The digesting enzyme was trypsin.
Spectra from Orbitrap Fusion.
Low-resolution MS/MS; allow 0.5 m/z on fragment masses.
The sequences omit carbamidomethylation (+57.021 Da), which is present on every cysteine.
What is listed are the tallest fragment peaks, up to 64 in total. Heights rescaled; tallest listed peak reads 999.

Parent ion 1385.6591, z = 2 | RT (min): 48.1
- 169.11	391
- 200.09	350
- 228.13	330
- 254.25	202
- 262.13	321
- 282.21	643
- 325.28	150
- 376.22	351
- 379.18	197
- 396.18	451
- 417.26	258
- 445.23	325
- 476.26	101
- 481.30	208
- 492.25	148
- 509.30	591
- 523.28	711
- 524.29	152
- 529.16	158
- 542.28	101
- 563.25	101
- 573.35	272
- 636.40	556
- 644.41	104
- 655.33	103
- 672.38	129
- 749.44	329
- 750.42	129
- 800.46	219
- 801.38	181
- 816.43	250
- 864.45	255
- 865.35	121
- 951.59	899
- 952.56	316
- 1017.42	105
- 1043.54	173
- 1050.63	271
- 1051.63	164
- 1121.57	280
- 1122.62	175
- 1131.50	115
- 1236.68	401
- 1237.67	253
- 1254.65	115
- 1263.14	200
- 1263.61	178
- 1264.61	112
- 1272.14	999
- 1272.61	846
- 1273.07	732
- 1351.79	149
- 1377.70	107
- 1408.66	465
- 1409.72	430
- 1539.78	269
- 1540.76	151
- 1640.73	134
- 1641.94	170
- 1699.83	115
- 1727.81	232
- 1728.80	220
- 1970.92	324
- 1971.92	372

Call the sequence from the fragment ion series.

The precursor ion at m/z 1385.6591 carries charge 2+, so its neutral mass is 2769.304 Da.

The y ladder begins at 19.018 (water plus a proton) and is read from the C-terminus:
y2 262.13: +243.11 = a gap (could be D + K/Q, or E + N, or G + W, or R + S, in either order)
y3 376.22: +114.09 = N
y4 523.28: +147.06 = F
y5 636.40: +113.12 = L/I
y6 749.44: +113.04 = L/I
y7 864.45: +115.01 = D
y8 951.59: +87.14 = S
y9 1050.63: +99.04 = V
y10 1121.57: +70.94 = A
y11 1236.68: +115.11 = D
y12 1351.79: +115.11 = D
y13 1408.66: +56.87 = G
y14 1539.78: +131.12 = M
y15 1640.73: +100.95 = T
y16 1727.81: +87.08 = S
y 1970.92: +243.11 = a gap (could be D + K/Q, or E + N, or G + W, or R + S, in either order)
MH+ minus the last y ion: 799.39 = an unassigned stretch

Reading from the N-terminal end, the b series starts at a proton (1.007):
b2 228.13: +227.12 = a gap (could be A + R, or K/Q + V, or L/I + N, in either order)
b3 325.28: +97.15 = P
b4 396.18: +70.90 = A
b5 509.30: +113.12 = L/I
b6 672.38: +163.08 = Y
b7 800.46: +128.08 = K/Q
b 1043.54: +243.08 = a gap (could be D + K/Q, or E + N, or G + W, or R + S, in either order)

Reading, N- to C-terminus: [227.12 Da]PALY(K/Q)[243.08 Da]STMGDDAVSDLLFN[243.11 Da] (unresolved stretches are given as masses). Mass does not tell L from I, so L stands for either.

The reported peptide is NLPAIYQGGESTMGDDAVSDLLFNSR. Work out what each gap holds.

Gap 227.12 -> NL (227.127)
Gap 243.08 -> GGE (243.086)
Gap 243.11 -> SR (243.133)
Total: 2769.292 Da calculated, 2769.304 Da from the precursor.

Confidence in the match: 99%
Fragment annotation: a2 at 200.09, b2 at 228.13, y2 at 262.13, b3 at 325.28, y3 at 376.22, b4-NH3 at 379.18, b4 at 396.18, a5 at 481.30, b5-NH3 at 492.25, b5 at 509.30, y4 at 523.28, y4 isotope at 524.29, y5 at 636.40, a6 at 644.41, b6-NH3 at 655.33, b6 at 672.38, y6 at 749.44, y6 isotope at 750.42, b7 at 800.46, y7 at 864.45, y7 isotope at 865.35, y8 at 951.59, y8 isotope at 952.56, b10 at 1043.54, y9 at 1050.63, y9 isotope at 1051.63, y10 at 1121.57, y10 isotope at 1122.62, y21^2 at 1131.50, y11 at 1236.68, y11 isotope at 1237.67, y24-H2O^2 at 1263.14, y24^2 at 1272.14, y12 at 1351.79, y13 at 1408.66, y13 isotope at 1409.72, y14 at 1539.78, y14 isotope at 1540.76, y15 at 1640.73, y16 at 1727.81, y16 isotope at 1728.80, y19 at 1970.92, y19 isotope at 1971.92